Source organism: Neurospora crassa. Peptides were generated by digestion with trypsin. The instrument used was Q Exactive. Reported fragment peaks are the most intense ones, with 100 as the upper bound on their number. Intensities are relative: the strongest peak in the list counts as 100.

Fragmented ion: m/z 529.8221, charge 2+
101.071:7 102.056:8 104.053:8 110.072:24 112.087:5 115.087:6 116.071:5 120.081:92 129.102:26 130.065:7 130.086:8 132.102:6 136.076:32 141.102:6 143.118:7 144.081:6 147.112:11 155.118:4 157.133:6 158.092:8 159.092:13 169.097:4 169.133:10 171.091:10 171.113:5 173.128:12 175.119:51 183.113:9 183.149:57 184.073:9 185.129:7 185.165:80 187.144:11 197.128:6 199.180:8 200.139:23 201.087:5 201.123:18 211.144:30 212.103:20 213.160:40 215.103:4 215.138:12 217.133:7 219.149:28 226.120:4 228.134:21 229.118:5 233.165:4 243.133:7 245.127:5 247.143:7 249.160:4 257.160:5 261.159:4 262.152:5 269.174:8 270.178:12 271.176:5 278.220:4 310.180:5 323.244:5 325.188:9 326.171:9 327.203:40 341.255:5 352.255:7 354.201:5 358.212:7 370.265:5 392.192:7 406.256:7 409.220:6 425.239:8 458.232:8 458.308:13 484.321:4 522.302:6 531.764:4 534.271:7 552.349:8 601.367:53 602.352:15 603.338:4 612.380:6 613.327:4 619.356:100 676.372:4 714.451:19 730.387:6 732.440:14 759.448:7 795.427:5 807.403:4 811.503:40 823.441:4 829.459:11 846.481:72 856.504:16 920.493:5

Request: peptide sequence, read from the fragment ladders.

The 2+ precursor at m/z 529.8221 corresponds to a neutral mass of 1057.630 Da.

y fragments, read from the C-terminus, starting with one water and one proton (19.018):
y1 175.119: +156.101 = R
y2 262.152: +87.033 = S
y3 409.220: +147.068 = F
y4 522.302: +113.082 = L/I
y5 619.356: +97.054 = P
y6 732.440: +113.084 = L/I
y7 846.481: +114.041 = N
From the last y ion to the intact peptide (MH+): 212.16 = tentatively L/I + V, order unknown

b ions in order from the N-terminus, measured from a proton (1.007):
b2 213.160: +212.153 = tentatively L/I + V, order unknown
b3 327.203: +114.043 = N

Result: <gap 212.153>NLPLFSR, incomplete where a mass is shown. Mass does not tell L from I, so L stands for either.

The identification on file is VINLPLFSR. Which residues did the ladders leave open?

212.153 = VI (calculated 212.152)
Peptide mass: 1057.628 Da (calculated).

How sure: 99%
Assignments: imm R-NH3 at 112.087, imm F at 120.081, y1-NH3 at 158.092, y1 at 175.119, a2 at 185.165, b2 at 213.160, y2-NH3 at 245.127, y2 at 262.152, y5^2 at 310.180, int. NLP at 325.188, b3 at 327.203, y6-NH3^2 at 358.212, y3-NH3 at 392.192, y3 at 409.220, y4 at 522.302, y5 at 619.356, y6 at 732.440, y7-NH3 at 829.459, y7 at 846.481